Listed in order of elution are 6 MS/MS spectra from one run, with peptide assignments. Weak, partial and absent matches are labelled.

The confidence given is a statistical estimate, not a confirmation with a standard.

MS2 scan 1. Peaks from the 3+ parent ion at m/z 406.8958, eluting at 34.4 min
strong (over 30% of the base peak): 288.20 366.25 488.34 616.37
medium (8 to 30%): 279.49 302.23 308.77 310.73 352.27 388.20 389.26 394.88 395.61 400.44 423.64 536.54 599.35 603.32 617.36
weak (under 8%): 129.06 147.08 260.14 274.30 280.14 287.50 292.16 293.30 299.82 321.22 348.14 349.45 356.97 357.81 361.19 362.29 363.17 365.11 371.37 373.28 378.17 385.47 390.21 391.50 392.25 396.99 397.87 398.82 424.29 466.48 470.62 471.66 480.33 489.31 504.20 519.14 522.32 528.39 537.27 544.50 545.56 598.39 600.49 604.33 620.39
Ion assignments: y1-H2O = 129.06; y1 = 147.08; y2 = 260.14; b2 = 292.16; b5++ = 302.23; y5++ = 308.77; b6++ = 366.25; y3 = 373.28; b7++ = 423.64; y4 = 488.34; y4 iso1 = 489.31; b4 = 504.20; y5-NH3 = 599.35; y5-NH3 iso1 = 600.49; b5 = 603.32; b5 iso1 = 604.33; y5 = 616.37; y5 iso1 = 617.36
Top candidate: KYET(-18.01)VQDILK, 0.50; alternatively KYE(-18.01)TVQDILK, 0.35; alternatively another sequence or form, 0.15
Same sequence; the site is what is uncertain.

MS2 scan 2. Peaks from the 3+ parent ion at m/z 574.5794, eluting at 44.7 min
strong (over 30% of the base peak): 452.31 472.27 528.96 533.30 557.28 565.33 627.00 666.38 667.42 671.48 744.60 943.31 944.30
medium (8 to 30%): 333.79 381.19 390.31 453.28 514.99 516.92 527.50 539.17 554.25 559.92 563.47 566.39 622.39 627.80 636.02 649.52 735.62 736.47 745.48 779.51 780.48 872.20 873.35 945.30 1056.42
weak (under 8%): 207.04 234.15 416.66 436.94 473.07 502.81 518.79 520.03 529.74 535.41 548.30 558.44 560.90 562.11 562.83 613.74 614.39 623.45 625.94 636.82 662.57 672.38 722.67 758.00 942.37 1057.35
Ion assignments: a2 = 207.04; y2 = 234.15; y6++ = 333.79; y3 = 381.19; y7++ = 390.31; y4 = 452.31; y4 iso1 = 453.28; b9++ = 472.27; y10++ = 518.79; b10++ = 528.96; y5-NH3 = 548.30; y5 = 565.33; y5 iso1 = 566.39; b12-H2O++ = 627.00; b12++ = 636.02; y6 = 666.38; b13++ = 671.48; y14++ or b14++ = 744.60; y7 = 779.51; y7 iso1 = 780.48; b8 = 872.20; b9 = 943.31; b9 iso1 = 944.30; b10 = 1056.42; b10 iso1 = 1057.35
Top candidate: YAGPEDDAAITLAFSK with an iron(III) ion in place of three protons (+52.911 Da); the site is not settled, 0.90

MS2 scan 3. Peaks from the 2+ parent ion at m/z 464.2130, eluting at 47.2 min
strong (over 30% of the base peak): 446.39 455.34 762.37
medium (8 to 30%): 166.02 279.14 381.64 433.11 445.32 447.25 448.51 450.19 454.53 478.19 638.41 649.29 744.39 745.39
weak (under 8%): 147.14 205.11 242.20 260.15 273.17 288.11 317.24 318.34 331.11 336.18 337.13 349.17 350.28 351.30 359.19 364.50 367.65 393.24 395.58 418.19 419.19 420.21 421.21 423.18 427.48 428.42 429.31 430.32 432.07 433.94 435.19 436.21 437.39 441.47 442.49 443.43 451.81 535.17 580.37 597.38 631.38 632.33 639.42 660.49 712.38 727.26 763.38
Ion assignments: y1 = 166.02; y2 = 279.14; b3 = 331.11; y3 = 393.24; y4-NH3 = 433.11; y4-NH3 iso1 = 433.94; y4 = 450.19; p-H2O++ = 455.34; b4 = 478.19; b5 = 535.17; b6 = 649.29; b7-H2O = 744.39; b7-NH3 = 745.39; b7 = 762.37; b7 iso1 = 763.38
Top candidate: SQDFGNLF, 0.99

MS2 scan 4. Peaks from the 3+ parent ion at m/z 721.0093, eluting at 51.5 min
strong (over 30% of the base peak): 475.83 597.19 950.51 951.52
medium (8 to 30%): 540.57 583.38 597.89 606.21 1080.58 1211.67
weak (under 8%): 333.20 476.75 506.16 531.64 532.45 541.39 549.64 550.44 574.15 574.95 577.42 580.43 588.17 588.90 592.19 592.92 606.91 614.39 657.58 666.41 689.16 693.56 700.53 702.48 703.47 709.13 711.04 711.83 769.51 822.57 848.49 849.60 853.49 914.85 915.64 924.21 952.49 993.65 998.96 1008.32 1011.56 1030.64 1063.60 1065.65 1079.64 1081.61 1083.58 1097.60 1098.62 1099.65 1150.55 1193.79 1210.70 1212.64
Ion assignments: y7++ = 475.83; y8++ = 532.45; b10++ = 606.21; b5 = 614.39; y10++ = 657.58; b7 = 848.49; b7 iso1 = 849.60; y7 = 950.51; y7 iso1 = 951.52; b8 = 1011.56; y8 = 1063.60; b9-H2O = 1080.58; b9-H2O iso1 = 1081.61; b9 = 1098.62; b9 iso1 = 1099.65; y9 = 1150.55; b10 = 1211.67; b10 iso1 = 1212.64
Top candidate: N(+0.98)KQELSFYSIPEFDEWK, 0.50; alternatively NKQ(+0.98)ELSFYSIPEFDEWK, 0.45
Same sequence; the site is what is uncertain.

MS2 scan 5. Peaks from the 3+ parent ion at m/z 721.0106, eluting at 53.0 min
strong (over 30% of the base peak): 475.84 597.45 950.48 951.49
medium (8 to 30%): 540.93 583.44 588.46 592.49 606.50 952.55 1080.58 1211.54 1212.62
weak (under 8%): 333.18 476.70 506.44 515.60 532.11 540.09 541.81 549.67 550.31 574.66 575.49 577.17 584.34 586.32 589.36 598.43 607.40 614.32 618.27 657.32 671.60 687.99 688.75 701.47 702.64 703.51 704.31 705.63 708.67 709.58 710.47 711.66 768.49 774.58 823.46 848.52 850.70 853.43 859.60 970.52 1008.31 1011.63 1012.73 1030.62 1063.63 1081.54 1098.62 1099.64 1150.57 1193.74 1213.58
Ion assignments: y2 = 333.18; y7++ = 475.84; b8++ = 506.44; b9-H2O++ = 540.93; y4 = 577.17; b10-H2O++ or b5-NH3 = 597.45; b10++ = 606.50; b5 = 614.32; b6 = 701.47; b12-H2O++ = 710.47; b7 = 848.52; y6 = 853.43; y7 = 950.48; y7 iso1 = 951.49; b16++ = 1008.31; b8 = 1011.63; b8 iso1 = 1012.73; b9-H2O = 1080.58; b9 = 1098.62; b9 iso1 = 1099.64; b10 = 1211.54; b10 iso1 = 1212.62
Top candidate: N(+0.98)KQELSFYSIPEFDEWK, 0.55; alternatively NKQ(+0.98)ELSFYSIPEFDEWK, 0.40
Same sequence; the site is what is uncertain.

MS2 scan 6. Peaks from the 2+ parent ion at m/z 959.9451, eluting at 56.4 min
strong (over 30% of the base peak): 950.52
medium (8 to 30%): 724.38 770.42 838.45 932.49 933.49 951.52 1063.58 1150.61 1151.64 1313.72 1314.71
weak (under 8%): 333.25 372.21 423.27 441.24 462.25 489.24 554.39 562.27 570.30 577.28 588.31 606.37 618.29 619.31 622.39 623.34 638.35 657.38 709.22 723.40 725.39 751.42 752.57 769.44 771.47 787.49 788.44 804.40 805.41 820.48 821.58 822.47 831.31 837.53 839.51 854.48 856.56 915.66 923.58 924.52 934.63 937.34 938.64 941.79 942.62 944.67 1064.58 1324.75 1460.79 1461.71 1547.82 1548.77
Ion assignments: y2 = 333.25; b3 = 372.21; b4-H2O = 441.24; y3 = 462.25; y4 = 577.28; b5-H2O = 588.31; b5 = 606.37; y10++ = 657.38; y5 = 724.38; y5 iso1 = 725.39; b6-H2O = 751.42; b6-H2O iso1 = 752.57; b6 = 769.44; b7-H2O = 838.45; b7 = 856.56; y7-H2O = 932.49; y7-NH3 = 933.49; y7-NH3 iso1 = 934.63; y7 = 950.52; y8 = 1063.58; y8 iso1 = 1064.58; y9 = 1150.61; y9 iso1 = 1151.64; y10 = 1313.72; y10 iso1 = 1314.71; b11-H2O = 1324.75; y11 = 1460.79; y11 iso1 = 1461.71; y12 = 1547.82; y12 iso1 = 1548.77
Top candidate: Q(+0.98)ELSFYSIPEFDEWK, 0.98

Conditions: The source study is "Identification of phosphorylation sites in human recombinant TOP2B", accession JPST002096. Sample: Homo sapiens. In vitro kinase assay, SDS-PAGE, TOP2B band excised; in-gel reduction (TCEP), alkylation (iodoacetamide), trypsin digestion; nano C18 LC, 60 min gradient; LTQ-Orbitrap Velos Pro, positive mode, top-10 data-dependent CID; Mascot phosphosite search. Experimental condition: strain: HEK293 (protein source); material: recombinant deubiquitinated TOP2B protein, gel band; treatment: ERK2 kinase; method: nano C18 LC-MS/MS, LTQ-Orbitrap Velos Pro, CID top-10. enzyme=trypsin. The fragmentation method was CID. Expect fragment mass errors of up to 0.5 m/z.